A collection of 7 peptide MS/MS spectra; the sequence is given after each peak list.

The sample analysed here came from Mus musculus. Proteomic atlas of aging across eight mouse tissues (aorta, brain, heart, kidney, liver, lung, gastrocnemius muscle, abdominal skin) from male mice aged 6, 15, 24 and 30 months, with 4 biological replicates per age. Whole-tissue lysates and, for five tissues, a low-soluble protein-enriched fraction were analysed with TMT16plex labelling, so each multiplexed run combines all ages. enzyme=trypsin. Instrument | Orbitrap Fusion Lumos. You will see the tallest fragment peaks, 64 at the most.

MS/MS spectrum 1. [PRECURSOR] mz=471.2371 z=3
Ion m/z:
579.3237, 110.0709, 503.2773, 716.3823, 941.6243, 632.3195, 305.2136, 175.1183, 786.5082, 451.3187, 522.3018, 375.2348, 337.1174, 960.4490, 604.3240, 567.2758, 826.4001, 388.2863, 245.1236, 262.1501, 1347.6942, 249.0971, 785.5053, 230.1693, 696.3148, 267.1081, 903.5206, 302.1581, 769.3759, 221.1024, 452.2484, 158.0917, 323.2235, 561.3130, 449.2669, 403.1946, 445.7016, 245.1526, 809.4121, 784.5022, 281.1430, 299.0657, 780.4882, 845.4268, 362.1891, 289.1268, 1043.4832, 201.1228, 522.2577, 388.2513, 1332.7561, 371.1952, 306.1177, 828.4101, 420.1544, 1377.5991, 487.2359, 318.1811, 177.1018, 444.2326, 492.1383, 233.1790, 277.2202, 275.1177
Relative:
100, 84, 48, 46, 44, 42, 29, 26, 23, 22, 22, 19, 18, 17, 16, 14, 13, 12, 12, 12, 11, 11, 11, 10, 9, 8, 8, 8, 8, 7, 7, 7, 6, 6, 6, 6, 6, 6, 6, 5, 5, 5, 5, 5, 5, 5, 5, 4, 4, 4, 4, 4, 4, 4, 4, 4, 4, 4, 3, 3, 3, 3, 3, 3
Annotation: 175.1183 = y1 +R; 262.1501 = y2 +S; 375.2348 = y3 +I; 522.3018 = y4 +F; 579.3237 = y5 +G; 716.3823 = y6 +H; 845.4268 = y7 +E; 960.4490 = y8 +D; 452.2484 = b1 +[TMTpro]-M[Oxidation]; 567.2758 = b2 +D; 696.3148 = b3 +E; 445.7016 = b5²⁺ +HG; 158.0917 = y1-NH3; 245.1236 = y2-NH3; 561.3130 = y5-H2O; 503.2773 = b2-CH4SO; 632.3195 = b3-CH4SO; 769.3759 = b4-CH4SO; 826.4001 = b5-CH4SO; 201.1228 = int IS; 249.0971 = int EH-H2O; 267.1081 = int EH; 318.1811 = int GFI; 110.0709 = imm(H); 305.2136 = tag ion
Sequences that fit:
1. [TMTpro]-M[Oxidation]DEHGFISR - 0.99
Neutral mass: 1410.689 Da

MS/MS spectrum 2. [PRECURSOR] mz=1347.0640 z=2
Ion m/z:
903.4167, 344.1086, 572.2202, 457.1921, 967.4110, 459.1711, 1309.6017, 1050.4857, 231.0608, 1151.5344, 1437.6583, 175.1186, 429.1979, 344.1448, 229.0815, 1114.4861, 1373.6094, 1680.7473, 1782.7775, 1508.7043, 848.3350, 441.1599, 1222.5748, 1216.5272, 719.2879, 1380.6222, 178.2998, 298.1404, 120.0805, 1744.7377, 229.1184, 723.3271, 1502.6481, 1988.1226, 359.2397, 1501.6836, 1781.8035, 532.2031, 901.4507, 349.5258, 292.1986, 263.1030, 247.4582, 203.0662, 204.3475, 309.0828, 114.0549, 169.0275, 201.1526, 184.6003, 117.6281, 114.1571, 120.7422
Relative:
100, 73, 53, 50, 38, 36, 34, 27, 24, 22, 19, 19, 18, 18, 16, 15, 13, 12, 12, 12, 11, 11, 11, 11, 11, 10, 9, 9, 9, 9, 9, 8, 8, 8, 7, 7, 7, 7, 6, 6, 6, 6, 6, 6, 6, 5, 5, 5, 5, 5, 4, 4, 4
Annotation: 175.1186 = y1 +R; 359.2397 = y3 +AL; 723.3271 = y6 +QC[+45.9877]S; 967.4110 = y8 +PM[+15.9949]; 1114.4861 = y9 +F; 1373.6094 = y12 +SAT; 1744.7377 = y17; 114.0549 = b1 +[+42.0106]-A; 229.0815 = b2 +D; 344.1086 = b3 +D; 457.1921 = b4 +L; 572.2202 = b5 +D; 719.2879 = b6 +F; 848.3350 = b7 +E; 903.4167 = y8-CH4SO; 1050.4857 = y9-CH4SO; 1151.5344 = y10-CH4SO; 1222.5748 = y11-CH4SO; 1309.6017 = y12-CH4SO; 1437.6583 = y14-CH4SO; 1508.7043 = y15-CH4SO; 1680.7473 = y17-CH4SO; 1781.8035 = y18-CH4SO; 429.1979 = a4; 203.0662 = int DD-CO; 229.1184 = int DL; 231.0608 = int DD; 263.1030 = int DF; 344.1448 = int DDL; 459.1711 = int DDLD; 120.0805 = imm(F)
Sequences that fit:
1. [+42.0106]-ADDLDFETGDAGASATFPM[+15.9949]QC[+45.9877]SALR - 0.90
Neutral mass: 2692.113 Da

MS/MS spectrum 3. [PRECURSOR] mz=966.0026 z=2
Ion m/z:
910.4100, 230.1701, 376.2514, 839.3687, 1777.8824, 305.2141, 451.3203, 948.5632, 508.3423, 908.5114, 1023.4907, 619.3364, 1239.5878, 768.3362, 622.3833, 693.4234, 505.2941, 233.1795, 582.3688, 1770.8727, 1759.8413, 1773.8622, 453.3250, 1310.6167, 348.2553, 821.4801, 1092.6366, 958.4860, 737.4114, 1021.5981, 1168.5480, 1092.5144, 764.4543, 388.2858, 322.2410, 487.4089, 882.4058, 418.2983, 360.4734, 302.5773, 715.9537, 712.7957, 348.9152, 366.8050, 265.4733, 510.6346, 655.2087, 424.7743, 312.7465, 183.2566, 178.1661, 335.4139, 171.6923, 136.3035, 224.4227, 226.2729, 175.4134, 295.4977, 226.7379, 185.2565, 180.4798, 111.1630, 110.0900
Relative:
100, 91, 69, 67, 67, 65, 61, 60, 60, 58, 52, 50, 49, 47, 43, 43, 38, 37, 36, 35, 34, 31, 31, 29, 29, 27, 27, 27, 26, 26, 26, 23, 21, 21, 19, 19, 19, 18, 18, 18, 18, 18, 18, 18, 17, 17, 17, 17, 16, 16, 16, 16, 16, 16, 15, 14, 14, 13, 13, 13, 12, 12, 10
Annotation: 451.3203 = y1 +K[+304.2071]; 508.3423 = y2 +G; 622.3833 = y3 +N; 693.4234 = y4 +A; 764.4543 = y5 +A; 821.4801 = y6 +G; 908.5114 = y7 +S; 1021.5981 = y8 +L; 1092.6366 = y9 +A; 376.2514 = b1 +[+304.2071]-A; 505.2941 = b2 +E; 619.3364 = b3 +N; 768.3362 = b4 +C[+45.9877]; 839.3687 = b5 +A; 910.4100 = b6 +A; 1023.4907 = b7 +L; 1092.5144 = b8-H2O; 348.2553 = a1; 305.2141 = tag ion
Sequences that fit:
1. [+304.2071]-AENC[+45.9877]AALSGAANGK[+304.2071] - 0.90
Neutral mass: 1929.991 Da

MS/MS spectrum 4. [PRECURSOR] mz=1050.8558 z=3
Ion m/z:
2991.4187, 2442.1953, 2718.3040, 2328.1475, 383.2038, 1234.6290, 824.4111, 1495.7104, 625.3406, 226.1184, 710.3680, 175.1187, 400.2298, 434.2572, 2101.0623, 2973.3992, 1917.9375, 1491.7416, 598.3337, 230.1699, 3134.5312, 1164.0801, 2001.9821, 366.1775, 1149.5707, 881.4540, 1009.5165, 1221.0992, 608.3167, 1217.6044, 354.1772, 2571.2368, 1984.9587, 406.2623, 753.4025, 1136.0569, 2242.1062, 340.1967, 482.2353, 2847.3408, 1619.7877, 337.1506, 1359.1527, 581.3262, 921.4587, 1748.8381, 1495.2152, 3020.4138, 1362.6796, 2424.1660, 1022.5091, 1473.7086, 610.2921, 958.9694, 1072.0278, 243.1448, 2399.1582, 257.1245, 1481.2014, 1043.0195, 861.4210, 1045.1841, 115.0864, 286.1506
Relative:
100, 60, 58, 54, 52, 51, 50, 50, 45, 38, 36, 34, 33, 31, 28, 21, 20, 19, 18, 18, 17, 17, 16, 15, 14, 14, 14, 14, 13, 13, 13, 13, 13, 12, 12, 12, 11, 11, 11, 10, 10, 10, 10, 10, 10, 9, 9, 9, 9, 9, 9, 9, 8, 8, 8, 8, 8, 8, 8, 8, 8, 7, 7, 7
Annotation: 175.1187 = y1 +R; 400.2298 = y3 +PQ; 625.3406 = y5 +PQ; 753.4025 = y6 +Q; 881.4540 = y7 +Q; 1009.5165 = y8 +Q; 1234.6290 = y10 +PQ; 1362.6796 = y11 +Q; 1619.7877 = y13 +EQ; 1748.8381 = y14 +E; 2001.9821 = y16 +PR; 2101.0623 = y17 +V; 1164.0801 = y19²⁺ +PE; 1221.0992 = y20²⁺ +N; 1359.1527 = y22²⁺ +FE; 434.2572 = b1 +[TMTpro]-E; 581.3262 = b2 +F; 710.3680 = b3 +E; 824.4111 = b4 +N; 921.4587 = b5 +P; 1149.5707 = b7 +EV; 958.9694 = b13²⁺; 286.1506 = y2-NH3; 383.2038 = y3-NH3; 608.3167 = y5-NH3; 1217.6044 = y10-NH3; 1473.7086 = y12-NH3; 1984.9587 = y16-NH3; 2424.1660 = y20-NH3; 406.2623 = a1; 1045.1841 = prec-NH3³⁺; 226.1184 = int QP; 257.1245 = int QQ; 354.1772 = int QQP; 482.2353 = int QQPQ; 610.2921 = int PQQQQ
Sequences that fit:
1. [TMTpro]-EFENPEVPREEQQPQQQQPQPQR - 0.99
Neutral mass: 3149.546 Da

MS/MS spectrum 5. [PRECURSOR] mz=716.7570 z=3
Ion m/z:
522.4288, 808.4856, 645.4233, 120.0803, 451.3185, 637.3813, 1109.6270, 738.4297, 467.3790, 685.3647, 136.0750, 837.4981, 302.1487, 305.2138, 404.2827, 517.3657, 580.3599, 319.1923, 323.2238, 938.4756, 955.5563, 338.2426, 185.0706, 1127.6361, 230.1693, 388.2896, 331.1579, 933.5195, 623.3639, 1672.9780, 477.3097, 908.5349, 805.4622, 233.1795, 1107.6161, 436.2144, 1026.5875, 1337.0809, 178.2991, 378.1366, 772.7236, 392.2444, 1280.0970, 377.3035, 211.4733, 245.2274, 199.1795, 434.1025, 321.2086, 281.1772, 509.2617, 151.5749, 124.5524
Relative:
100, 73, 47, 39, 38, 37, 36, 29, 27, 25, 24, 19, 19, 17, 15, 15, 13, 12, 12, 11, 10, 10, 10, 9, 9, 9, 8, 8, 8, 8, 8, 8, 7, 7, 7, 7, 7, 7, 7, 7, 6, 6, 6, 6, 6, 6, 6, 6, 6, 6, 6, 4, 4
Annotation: 451.3185 = y1 +K[TMTpro]; 580.3599 = y2 +E; 637.3813 = y3 +G; 319.1923 = y3²⁺; 738.4297 = y4 +T; 837.4981 = y5 +V; 908.5349 = y6 +A; 404.2827 = b1 +[TMTpro]-V; 517.3657 = b2 +I; 645.4233 = b3 +Q; 808.4856 = b4 +Y; 955.5563 = b5 +F; 1026.5875 = b6 +A; 1127.6361 = b7 +T; 1109.6270 = b7-H2O; 120.0803 = imm(F); 136.0750 = imm(Y); 305.2138 = tag ion
Sequences that fit:
1. [TMTpro]-VIQYFATIAVTGEK[TMTpro] - 0.99
Neutral mass: 2147.249 Da

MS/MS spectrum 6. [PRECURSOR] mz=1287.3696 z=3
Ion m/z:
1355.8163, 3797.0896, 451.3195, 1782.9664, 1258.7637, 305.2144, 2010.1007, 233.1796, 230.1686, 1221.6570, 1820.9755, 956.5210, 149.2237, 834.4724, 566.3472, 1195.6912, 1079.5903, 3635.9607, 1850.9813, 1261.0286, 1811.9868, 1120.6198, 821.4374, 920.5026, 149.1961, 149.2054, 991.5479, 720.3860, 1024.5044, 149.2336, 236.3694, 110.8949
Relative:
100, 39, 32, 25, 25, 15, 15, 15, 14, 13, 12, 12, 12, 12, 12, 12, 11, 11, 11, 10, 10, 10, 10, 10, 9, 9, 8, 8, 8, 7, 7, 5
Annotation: 451.3195 = y1 +K[TMTpro]; 566.3472 = y2 +D; 1258.7637 = y5 +PK[TMTpro]Y; 1355.8163 = y6 +P; 1850.9813 = y10; 720.3860 = b5; 821.4374 = b6 +T; 920.5026 = b7 +V; 1120.6198 = b9 +TV; 834.4724 = b11²⁺ +K[TMTpro]D; 1782.9664 = b12 +D; 2010.1007 = b14 +QV; 305.2144 = tag ion
Sequences that fit:
1. [TMTpro]-TEGGATVTVK[TMTpro]DDQVFSM[Oxidation]NPPK[TMTpro]YDK[TMTpro] - 0.90
Neutral mass: 3859.087 Da

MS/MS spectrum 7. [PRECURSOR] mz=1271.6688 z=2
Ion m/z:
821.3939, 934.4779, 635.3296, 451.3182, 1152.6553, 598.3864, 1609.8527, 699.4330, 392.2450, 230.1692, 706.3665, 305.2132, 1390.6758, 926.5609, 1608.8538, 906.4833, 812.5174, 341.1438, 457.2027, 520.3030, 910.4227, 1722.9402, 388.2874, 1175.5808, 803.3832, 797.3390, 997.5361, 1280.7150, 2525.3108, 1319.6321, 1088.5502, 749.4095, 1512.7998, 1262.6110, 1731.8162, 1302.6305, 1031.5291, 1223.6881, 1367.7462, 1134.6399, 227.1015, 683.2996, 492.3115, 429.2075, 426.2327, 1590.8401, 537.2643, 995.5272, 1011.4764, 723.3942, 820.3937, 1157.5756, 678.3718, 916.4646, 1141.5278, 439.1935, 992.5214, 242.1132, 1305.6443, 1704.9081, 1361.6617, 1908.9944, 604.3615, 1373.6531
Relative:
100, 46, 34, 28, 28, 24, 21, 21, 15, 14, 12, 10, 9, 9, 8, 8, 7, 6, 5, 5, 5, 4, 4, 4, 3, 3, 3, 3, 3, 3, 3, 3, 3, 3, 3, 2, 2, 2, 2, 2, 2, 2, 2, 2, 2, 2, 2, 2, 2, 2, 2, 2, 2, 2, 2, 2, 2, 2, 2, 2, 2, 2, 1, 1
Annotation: 451.3182 = y1 +K[TMTpro]; 598.3864 = y2 +F; 699.4330 = y3 +T; 812.5174 = y4 +L; 926.5609 = y5 +N; 1152.6553 = y7 +PE; 1223.6881 = y8 +A; 1280.7150 = y9 +G; 1367.7462 = y10 +S; 1608.8538 = y13 +PGS; 392.2450 = b1 +[TMTpro]-S; 520.3030 = b2 +Q; 635.3296 = b3 +D; 706.3665 = b4 +A; 821.3939 = b5 +D; 934.4779 = b6 +L; 1031.5291 = b7 +P; 1088.5502 = b8 +G; 1175.5808 = b9 +S; 1262.6110 = b10 +S; 1319.6321 = b11 +G; 1390.6758 = b12 +A; 1134.6399 = y7-H2O; 1590.8401 = y13-H2O; 1704.9081 = y14-NH3; 803.3832 = b5-H2O; 916.4646 = b6-H2O; 1157.5756 = b9-H2O; 1373.6531 = b12-NH3; 492.3115 = a2; 678.3718 = a4; 906.4833 = a6; 227.1015 = int PE; 242.1132 = int PGS; 341.1438 = int PEN; 457.2027 = int PGSSGA; 305.2132 = tag ion
Sequences that fit:
1. [TMTpro]-SQDADLPGSSGAPENLTFK[TMTpro] - 0.99
Neutral mass: 2541.323 Da